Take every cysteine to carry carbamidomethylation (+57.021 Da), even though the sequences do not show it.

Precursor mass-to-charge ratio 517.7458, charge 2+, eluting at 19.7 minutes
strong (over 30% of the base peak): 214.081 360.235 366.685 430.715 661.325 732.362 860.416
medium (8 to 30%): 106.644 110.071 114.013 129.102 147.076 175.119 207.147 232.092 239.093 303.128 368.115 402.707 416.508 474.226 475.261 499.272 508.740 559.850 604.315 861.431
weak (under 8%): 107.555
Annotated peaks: y1 +R 175.119, y3 +KG 360.235, y4 +D 475.261, y6 +GE 661.325, y7 +A 732.362, y7++ 366.685, y9 +GA 860.416, y9++ 430.715, y10++ +S 474.226, b3 +SSG 232.092, b4 +A 303.128, b3-H2O 214.081, a2 147.076, precursor-H2O++ 508.740
Candidates:
  SSGAAGEDKGR (0.99)
Modifications: none
Molecular formula: C39H67N15O18
Intensity explained: 75%
Bond coverage: 8 of 10
Protein match: Lecithin retinol acyltransferase (LRAT, O95237)
Protein's organism: Homo sapiens
Termini: one end was not made by the enzyme

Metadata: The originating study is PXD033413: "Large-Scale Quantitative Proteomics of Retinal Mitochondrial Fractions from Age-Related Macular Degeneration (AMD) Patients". The sample was sourced from Homo sapiens. The sample: material: retinal pigment epithelium, organelle-enriched fraction; clinical group: early AMD (Minnesota Grading System stage 2). For digestion, trypsin was used. The instrument was Orbitrap Fusion Lumos.